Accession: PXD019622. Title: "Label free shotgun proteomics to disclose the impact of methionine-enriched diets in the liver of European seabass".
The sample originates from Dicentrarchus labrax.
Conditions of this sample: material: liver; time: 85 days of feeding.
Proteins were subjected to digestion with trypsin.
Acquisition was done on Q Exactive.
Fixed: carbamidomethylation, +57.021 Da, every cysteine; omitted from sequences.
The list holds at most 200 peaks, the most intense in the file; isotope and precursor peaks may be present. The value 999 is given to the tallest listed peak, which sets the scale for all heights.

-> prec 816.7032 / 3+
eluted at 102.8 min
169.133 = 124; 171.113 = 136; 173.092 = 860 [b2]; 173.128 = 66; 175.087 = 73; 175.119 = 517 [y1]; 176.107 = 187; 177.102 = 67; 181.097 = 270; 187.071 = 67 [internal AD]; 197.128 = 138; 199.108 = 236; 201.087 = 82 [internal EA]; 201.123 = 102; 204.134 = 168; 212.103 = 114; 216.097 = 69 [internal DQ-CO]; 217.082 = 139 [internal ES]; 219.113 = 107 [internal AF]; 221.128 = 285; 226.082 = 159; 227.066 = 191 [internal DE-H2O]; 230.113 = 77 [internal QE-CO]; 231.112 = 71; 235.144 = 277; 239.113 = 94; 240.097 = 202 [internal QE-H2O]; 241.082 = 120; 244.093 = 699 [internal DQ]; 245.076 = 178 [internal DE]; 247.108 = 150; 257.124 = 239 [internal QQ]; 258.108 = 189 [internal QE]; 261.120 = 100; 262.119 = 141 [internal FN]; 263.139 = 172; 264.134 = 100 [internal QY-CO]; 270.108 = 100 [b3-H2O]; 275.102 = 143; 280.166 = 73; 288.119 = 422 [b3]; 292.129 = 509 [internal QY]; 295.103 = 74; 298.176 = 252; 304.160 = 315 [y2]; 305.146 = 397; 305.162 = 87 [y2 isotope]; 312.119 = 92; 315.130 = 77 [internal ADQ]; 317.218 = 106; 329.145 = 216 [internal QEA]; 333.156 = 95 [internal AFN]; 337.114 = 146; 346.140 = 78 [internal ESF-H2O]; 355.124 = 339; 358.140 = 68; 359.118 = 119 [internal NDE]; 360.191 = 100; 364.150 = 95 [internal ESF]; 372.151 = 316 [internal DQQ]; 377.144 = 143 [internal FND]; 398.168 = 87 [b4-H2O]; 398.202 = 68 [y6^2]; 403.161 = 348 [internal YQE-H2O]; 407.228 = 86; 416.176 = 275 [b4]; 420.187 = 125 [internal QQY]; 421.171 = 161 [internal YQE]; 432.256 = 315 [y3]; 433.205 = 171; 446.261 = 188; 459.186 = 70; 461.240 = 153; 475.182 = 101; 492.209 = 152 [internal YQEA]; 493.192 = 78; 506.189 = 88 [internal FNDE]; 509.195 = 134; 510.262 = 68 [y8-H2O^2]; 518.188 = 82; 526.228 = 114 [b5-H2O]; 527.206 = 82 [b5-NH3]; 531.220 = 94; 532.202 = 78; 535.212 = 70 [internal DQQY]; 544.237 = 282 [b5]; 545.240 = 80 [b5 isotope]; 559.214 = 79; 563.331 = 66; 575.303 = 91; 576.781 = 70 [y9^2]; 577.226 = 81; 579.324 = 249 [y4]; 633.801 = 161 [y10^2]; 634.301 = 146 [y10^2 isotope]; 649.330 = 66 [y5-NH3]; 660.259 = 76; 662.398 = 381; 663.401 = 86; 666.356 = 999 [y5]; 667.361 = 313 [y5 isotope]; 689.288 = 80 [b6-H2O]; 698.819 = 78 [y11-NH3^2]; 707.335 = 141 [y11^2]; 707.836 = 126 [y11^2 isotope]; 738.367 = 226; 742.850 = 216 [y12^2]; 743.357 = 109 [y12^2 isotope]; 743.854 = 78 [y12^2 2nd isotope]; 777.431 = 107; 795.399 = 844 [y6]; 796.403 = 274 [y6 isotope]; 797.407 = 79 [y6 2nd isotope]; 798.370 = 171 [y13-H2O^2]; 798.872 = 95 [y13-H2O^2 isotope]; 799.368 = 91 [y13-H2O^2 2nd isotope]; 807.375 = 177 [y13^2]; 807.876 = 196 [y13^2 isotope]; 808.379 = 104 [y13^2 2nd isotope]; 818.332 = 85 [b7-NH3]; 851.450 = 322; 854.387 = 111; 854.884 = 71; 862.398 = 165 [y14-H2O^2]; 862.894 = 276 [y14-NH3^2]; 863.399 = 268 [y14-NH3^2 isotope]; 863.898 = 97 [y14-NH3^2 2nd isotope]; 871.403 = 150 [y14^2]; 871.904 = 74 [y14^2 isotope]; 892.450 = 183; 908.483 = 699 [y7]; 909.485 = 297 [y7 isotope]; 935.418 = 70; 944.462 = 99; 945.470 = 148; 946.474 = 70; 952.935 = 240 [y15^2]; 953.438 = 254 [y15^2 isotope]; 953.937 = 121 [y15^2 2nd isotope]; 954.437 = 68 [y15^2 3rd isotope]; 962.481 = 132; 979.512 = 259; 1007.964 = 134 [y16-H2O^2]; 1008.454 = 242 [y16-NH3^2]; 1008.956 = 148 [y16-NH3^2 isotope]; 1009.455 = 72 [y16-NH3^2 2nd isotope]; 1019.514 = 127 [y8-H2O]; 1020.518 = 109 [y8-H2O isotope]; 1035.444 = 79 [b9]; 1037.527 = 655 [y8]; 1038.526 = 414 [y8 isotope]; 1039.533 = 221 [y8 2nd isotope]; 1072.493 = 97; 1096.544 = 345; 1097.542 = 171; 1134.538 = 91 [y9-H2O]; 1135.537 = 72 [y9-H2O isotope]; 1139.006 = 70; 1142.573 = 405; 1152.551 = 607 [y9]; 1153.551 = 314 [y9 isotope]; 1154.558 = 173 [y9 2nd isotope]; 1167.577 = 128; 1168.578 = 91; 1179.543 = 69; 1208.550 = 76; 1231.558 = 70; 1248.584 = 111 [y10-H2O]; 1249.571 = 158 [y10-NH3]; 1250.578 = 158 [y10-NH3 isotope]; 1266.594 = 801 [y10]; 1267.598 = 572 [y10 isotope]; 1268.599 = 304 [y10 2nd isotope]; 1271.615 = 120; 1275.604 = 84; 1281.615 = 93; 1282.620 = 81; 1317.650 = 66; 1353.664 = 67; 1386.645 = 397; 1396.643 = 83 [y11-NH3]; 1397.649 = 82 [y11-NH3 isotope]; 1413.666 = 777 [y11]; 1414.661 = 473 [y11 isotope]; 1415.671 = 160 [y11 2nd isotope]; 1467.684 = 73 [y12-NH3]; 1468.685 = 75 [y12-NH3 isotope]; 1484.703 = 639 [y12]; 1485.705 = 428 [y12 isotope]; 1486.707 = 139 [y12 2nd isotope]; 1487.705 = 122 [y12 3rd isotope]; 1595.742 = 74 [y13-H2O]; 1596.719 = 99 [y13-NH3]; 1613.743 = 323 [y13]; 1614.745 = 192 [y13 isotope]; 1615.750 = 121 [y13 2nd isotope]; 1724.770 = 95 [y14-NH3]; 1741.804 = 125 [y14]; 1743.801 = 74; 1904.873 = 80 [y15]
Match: TADQQYQEAFNDELESFKER
Confidence in the match: 99%
Modifications: none
Explained intensity: 70%
Bond coverage: 18 of 19
Precursor neutral mass: 2447.088 Da
Stretches of unproven order: T1-A2